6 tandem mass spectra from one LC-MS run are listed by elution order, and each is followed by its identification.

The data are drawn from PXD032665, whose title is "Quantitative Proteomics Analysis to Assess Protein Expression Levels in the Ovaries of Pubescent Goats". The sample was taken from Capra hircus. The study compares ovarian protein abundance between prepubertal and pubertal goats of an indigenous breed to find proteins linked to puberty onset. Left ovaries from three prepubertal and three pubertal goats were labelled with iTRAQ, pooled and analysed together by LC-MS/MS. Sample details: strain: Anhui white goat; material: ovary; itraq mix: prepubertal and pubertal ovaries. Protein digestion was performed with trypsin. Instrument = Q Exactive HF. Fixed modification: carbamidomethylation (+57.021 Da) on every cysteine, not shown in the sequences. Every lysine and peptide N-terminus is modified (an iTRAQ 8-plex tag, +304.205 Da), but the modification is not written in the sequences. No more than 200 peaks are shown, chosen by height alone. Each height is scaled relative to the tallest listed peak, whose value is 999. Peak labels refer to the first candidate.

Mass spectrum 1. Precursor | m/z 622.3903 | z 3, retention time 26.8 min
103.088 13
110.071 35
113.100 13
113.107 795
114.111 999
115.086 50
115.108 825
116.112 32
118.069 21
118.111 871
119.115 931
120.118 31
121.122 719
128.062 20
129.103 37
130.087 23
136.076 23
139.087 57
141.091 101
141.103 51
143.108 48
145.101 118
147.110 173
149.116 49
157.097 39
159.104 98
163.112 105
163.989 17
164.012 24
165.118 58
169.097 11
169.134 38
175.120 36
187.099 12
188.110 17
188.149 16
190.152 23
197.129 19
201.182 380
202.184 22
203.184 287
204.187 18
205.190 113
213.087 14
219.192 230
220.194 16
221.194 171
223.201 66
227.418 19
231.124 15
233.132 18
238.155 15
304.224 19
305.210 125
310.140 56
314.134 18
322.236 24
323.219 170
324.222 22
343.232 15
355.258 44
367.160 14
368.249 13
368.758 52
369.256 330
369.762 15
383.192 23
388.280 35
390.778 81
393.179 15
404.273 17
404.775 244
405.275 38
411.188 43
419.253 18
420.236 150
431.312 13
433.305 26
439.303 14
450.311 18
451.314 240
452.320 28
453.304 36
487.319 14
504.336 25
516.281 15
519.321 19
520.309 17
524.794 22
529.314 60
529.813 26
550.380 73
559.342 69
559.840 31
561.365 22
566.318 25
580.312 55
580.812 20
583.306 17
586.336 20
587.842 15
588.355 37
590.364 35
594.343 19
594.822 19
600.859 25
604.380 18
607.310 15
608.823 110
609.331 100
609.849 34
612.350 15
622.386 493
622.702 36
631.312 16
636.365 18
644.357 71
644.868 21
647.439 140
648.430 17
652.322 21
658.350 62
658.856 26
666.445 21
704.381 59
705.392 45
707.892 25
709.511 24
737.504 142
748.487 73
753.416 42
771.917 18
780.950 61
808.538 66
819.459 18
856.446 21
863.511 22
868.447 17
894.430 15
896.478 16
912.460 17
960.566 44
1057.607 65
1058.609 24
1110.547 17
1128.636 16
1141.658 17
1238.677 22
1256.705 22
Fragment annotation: [(113.107, "reporter ion"), (114.111, "reporter ion"), (115.108, "reporter ion"), (116.112, "reporter ion"), (118.111, "reporter ion"), (119.115, "reporter ion"), (120.118, "reporter ion"), (121.122, "reporter ion"), (305.210, "intact tag"), (310.140, "int PPD"), (314.134, "int PDT"), (369.256, "b(1)++"), (404.775, "b(2)++"), (405.275, "b(2)++ 13C"), (433.305, "y(1)-H2O"), (451.314, "y(1)"), (452.320, "y(1) 13C"), (453.304, "b(3)++"), (520.309, "y(7)-H2O++"), (529.314, "y(7)++"), (529.813, "y(7)++ 13C"), (550.380, "y(2)"), (559.342, "b(5)++"), (559.840, "b(5)++ 13C"), (600.859, "b(6)-H2O++"), (622.386, "precursor+++"), (647.439, "y(3)"), (709.511, "a(1)"), (737.504, "b(1)"), (748.487, "y(4)"), (808.538, "b(2)"), (863.511, "y(5)"), (960.566, "y(6)"), (1057.607, "y(7)"), (1058.609, "y(7) 13C"), (1128.636, "y(8)")]
Putative peptide: KAPPDTPVK (99%)
Stretches of unproven order: none

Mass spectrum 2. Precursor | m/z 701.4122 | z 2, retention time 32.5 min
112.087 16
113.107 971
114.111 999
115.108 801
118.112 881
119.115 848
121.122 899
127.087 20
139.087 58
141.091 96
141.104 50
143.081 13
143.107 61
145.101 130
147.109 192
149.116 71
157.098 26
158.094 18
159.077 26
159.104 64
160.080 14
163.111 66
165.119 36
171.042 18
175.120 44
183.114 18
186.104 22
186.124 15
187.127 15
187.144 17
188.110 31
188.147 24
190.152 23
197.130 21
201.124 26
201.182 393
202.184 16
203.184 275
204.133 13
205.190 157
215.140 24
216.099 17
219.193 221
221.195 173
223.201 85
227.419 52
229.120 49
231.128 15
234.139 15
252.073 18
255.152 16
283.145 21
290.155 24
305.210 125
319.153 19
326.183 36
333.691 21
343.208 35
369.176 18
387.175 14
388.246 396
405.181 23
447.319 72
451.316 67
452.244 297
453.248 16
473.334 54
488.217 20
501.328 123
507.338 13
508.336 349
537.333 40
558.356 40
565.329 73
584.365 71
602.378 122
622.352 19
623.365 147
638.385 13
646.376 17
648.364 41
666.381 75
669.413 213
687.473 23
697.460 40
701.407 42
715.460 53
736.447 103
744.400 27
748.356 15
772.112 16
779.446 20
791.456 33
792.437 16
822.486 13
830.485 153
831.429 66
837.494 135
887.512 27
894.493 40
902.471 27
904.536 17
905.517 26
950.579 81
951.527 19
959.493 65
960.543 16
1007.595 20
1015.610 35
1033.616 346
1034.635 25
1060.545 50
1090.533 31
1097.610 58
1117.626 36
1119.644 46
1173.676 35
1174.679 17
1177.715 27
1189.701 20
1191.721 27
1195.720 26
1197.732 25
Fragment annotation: [(113.107, "reporter ion"), (114.111, "reporter ion"), (115.108, "reporter ion"), (118.112, "reporter ion"), (119.115, "reporter ion"), (121.122, "reporter ion"), (305.210, "intact tag"), (451.316, "y(1)"), (452.244, "b(1)"), (453.248, "b(1) 13C"), (501.328, "b(2)-CH4SO"), (508.336, "y(2)"), (537.333, "a(2)"), (565.329, "b(2)"), (602.378, "b(3)-CH4SO"), (623.365, "y(3)"), (638.385, "a(3)"), (648.364, "b(3)-H2O"), (666.381, "b(3)"), (669.413, "precursor-CH4SO++"), (715.460, "b(4)-CH4SO"), (736.447, "y(4)"), (830.485, "b(5)-CH4SO"), (837.494, "y(5)"), (887.512, "b(6)-CH4SO"), (894.493, "b(5)"), (950.579, "y(6)")]
Putative peptide: M[Oxidation]ITIDGK (99%)
Stretches of unproven order: none

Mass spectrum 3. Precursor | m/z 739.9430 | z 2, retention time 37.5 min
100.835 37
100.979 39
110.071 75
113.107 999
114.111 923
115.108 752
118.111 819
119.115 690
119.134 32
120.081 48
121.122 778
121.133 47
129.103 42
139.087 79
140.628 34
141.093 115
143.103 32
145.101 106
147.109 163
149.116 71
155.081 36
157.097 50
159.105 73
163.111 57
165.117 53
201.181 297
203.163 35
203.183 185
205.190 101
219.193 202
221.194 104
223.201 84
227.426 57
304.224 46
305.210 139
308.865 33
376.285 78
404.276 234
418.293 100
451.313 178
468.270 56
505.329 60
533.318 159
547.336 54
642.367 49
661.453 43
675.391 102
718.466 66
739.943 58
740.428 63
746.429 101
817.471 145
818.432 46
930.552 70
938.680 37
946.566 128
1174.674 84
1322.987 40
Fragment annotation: [(113.107, "reporter ion"), (114.111, "reporter ion"), (115.108, "reporter ion"), (118.111, "reporter ion"), (119.115, "reporter ion"), (121.122, "reporter ion"), (305.210, "intact tag"), (376.285, "a(1)"), (404.276, "b(1)"), (451.313, "y(1)"), (505.329, "a(2)"), (533.318, "b(2)"), (661.453, "y(3)"), (718.466, "y(4)"), (739.943, "precursor++"), (818.432, "b(5)"), (946.566, "y(6)")]
Putative peptide: VEPMGPLK (95%)
Stretches of unproven order: P3-M4, P6-L7

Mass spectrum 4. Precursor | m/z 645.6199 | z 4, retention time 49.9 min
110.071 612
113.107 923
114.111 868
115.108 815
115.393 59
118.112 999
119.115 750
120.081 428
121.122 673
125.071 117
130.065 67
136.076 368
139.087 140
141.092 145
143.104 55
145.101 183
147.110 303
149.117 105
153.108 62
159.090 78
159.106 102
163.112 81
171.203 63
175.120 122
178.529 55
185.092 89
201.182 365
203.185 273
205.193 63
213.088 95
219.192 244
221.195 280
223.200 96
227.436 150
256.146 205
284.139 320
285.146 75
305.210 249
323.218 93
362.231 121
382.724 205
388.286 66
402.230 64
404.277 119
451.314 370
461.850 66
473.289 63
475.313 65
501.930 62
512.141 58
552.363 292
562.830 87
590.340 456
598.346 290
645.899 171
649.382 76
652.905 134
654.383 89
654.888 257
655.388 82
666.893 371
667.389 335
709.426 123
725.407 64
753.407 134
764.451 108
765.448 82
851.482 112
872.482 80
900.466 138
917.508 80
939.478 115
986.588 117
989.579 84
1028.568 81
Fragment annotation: [(113.107, "reporter ion"), (114.111, "reporter ion"), (115.108, "reporter ion"), (118.112, "reporter ion"), (119.115, "reporter ion"), (121.122, "reporter ion"), (136.076, "imm(Y)"), (159.090, "imm(W)"), (305.210, "intact tag"), (362.231, "b(1)"), (382.724, "y(4)++"), (451.314, "y(1)"), (475.313, "b(2)"), (552.363, "y(2)"), (590.340, "b(3)"), (649.382, "y(3)-H2O"), (666.893, "b(6)++"), (667.389, "b(6)++ 13C"), (725.407, "a(4)"), (753.407, "b(4)"), (764.451, "y(4)"), (765.448, "y(4) 13C"), (851.482, "y(5)"), (872.482, "a(5)"), (900.466, "b(5)")]
Putative peptide: GLDYFKPWLSPDTK (99%)
Stretches of unproven order: P7-L9, P11-D12

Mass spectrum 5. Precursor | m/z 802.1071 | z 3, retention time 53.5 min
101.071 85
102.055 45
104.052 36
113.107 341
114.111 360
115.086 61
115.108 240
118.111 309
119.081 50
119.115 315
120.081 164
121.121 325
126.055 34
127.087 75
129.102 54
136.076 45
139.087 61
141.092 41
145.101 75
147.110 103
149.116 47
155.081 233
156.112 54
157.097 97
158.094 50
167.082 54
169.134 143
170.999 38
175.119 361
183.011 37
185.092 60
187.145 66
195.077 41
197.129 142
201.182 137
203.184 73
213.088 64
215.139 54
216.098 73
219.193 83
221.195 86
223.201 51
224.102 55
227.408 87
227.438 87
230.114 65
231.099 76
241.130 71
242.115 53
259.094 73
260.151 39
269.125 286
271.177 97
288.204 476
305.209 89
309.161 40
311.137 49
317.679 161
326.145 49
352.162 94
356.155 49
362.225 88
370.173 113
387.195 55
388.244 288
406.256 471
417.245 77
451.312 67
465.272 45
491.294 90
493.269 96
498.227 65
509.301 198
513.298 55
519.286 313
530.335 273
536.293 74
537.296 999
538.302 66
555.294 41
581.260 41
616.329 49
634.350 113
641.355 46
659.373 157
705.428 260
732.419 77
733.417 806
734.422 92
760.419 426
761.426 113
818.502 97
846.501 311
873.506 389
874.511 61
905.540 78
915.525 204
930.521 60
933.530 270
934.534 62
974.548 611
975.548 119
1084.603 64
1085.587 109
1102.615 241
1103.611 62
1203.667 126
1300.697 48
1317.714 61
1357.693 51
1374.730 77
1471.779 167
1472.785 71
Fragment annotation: [(101.071, "imm(Q)"), (102.055, "imm(E)"), (104.052, "imm(M)"), (113.107, "reporter ion"), (114.111, "reporter ion"), (115.108, "reporter ion"), (118.111, "reporter ion"), (119.115, "reporter ion"), (121.121, "reporter ion"), (127.087, "int PG-CO"), (155.081, "int PG"), (157.097, "int SP-CO"), (158.094, "y(1)-NH3"), (167.082, "int SP-H2O"), (169.134, "int PV-CO"), (175.119, "y(1)"), (185.092, "int SP"), (187.145, "int TL-CO"), (197.129, "int PV"), (213.088, "int TE-H2O"), (215.139, "int TL"), (216.098, "int NT"), (224.102, "int SPG-H2O"), (230.114, "int TQ"), (231.099, "int TE"), (242.115, "int SPG"), (269.125, "int PGN"), (271.177, "y(2)-NH3"), (288.204, "y(2)"), (356.155, "int SPGN"), (370.173, "int PGNT"), (406.256, "b(1)"), (417.245, "y(3)"), (498.227, "int PGNTQ"), (509.301, "a(2)"), (513.298, "y(4)-NH3"), (519.286, "b(2)-H2O"), (530.335, "y(4)"), (537.296, "b(2)"), (538.302, "b(2) 13C"), (634.350, "b(3)"), (641.355, "y(5)-H2O"), (659.373, "y(5)"), (705.428, "a(4)"), (733.417, "b(4)"), (734.422, "b(4) 13C"), (760.419, "y(6)"), (761.426, "y(6) 13C"), (846.501, "b(5)"), (873.506, "y(7)"), (874.511, "y(7) 13C"), (905.540, "a(6)"), (915.525, "b(6)-H2O"), (933.530, "b(6)"), (934.534, "b(6) 13C"), (974.548, "y(8)"), (975.548, "y(8) 13C"), (1084.603, "y(9)-H2O"), (1085.587, "y(9)-NH3"), (1102.615, "y(9)"), (1103.611, "y(9) 13C"), (1203.667, "y(10)"), (1300.697, "y(11)-NH3"), (1317.714, "y(11)"), (1357.693, "y(12)-NH3"), (1374.730, "y(12)"), (1471.779, "y(13)"), (1472.785, "y(13) 13C")]
Putative peptide: TMPVLSPGNTQTLTELELR (99%)
Stretches of unproven order: none

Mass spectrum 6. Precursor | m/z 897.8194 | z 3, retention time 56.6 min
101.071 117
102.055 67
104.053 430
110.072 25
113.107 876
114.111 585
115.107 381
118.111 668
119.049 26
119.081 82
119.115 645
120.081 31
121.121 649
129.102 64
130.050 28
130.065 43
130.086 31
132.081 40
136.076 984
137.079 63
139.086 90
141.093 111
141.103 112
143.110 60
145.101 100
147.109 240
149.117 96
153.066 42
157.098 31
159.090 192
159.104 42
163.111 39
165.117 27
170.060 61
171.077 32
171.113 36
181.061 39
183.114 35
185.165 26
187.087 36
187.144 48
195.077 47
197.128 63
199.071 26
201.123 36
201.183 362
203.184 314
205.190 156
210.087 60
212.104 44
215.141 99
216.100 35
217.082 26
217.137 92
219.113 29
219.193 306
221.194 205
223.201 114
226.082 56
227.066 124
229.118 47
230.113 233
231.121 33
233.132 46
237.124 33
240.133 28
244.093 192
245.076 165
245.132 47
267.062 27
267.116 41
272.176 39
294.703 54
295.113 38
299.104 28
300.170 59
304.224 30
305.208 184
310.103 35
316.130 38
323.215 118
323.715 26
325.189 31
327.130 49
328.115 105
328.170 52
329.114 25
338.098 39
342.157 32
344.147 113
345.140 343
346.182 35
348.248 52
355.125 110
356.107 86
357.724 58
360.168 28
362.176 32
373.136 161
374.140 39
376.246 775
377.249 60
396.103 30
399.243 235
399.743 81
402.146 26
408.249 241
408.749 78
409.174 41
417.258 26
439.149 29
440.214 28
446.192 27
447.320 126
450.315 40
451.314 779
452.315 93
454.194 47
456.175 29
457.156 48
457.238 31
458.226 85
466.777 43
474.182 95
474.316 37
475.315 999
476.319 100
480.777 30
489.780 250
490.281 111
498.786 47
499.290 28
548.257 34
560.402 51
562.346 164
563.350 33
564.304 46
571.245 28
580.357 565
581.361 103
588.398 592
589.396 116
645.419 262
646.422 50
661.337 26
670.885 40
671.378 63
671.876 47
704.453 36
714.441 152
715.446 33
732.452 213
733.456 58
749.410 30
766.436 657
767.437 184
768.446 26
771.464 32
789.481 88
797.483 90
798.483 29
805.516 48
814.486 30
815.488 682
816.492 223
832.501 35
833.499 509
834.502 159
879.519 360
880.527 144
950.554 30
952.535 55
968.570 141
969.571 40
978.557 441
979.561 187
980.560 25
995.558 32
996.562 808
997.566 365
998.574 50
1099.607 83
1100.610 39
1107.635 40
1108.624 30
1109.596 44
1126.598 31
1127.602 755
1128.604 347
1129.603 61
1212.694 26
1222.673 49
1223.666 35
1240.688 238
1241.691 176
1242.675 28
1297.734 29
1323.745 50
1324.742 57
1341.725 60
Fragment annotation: [(101.071, "imm(Q)"), (102.055, "imm(E)"), (104.053, "imm(M)"), (113.107, "reporter ion"), (114.111, "reporter ion"), (115.107, "reporter ion"), (118.111, "reporter ion"), (119.115, "reporter ion"), (121.121, "reporter ion"), (136.076, "imm(Y)"), (137.079, "imm(Y) 13C"), (159.090, "imm(W)"), (171.113, "int IG"), (201.123, "int EV-CO"), (217.082, "int DE-CO"), (217.137, "int ML-CO"), (227.066, "int DE-H2O"), (229.118, "int EV"), (230.113, "int TQ"), (244.093, "int QD"), (245.076, "int DE"), (245.132, "int ML"), (272.176, "int LW-CO"), (300.170, "int LW"), (305.208, "intact tag"), (316.130, "int WE"), (327.130, "int TQD-H2O"), (345.140, "int TQD"), (348.248, "a(1)"), (355.125, "int QDE-H2O"), (373.136, "int QDE"), (374.140, "int QDE 13C"), (376.246, "b(1)"), (377.249, "b(1) 13C"), (447.320, "a(2)"), (451.314, "y(1)"), (452.315, "y(1) 13C"), (474.182, "int TQDE"), (475.315, "b(2)"), (476.319, "b(2) 13C"), (560.402, "a(3)"), (562.346, "y(2)-H2O"), (563.350, "y(2)-H2O 13C"), (580.357, "y(2)"), (581.361, "y(2) 13C"), (588.398, "b(3)"), (589.396, "b(3) 13C"), (645.419, "b(4)"), (646.422, "b(4) 13C"), (704.453, "a(5)"), (714.441, "b(5)-H2O"), (715.446, "b(5)-H2O 13C"), (732.452, "b(5)"), (733.456, "b(5) 13C"), (749.410, "y(3)-NH3"), (766.436, "y(3)"), (767.437, "y(3) 13C"), (768.446, "y(3) 13C2"), (815.488, "b(6)-H2O"), (816.492, "b(6)-H2O 13C"), (833.499, "b(6)"), (834.502, "b(6) 13C"), (879.519, "y(4)"), (880.527, "y(4) 13C"), (968.570, "a(7)"), (969.571, "a(7) 13C"), (978.557, "b(7)-H2O"), (979.561, "b(7)-H2O 13C"), (980.560, "b(7)-H2O 13C2"), (996.562, "b(7)"), (997.566, "b(7) 13C"), (998.574, "b(7) 13C2"), (1099.607, "a(8)"), (1100.610, "a(8) 13C"), (1107.635, "y(6)"), (1109.596, "b(8)-H2O"), (1127.602, "b(8)"), (1128.604, "b(8) 13C"), (1129.603, "b(8) 13C2"), (1212.694, "a(9)"), (1240.688, "b(9)"), (1241.691, "b(9) 13C"), (1341.725, "b(10)")]
Putative peptide: AVIGSTYMLTQDEVLWEK (99%)
Stretches of unproven order: Q11-D12, E13-V14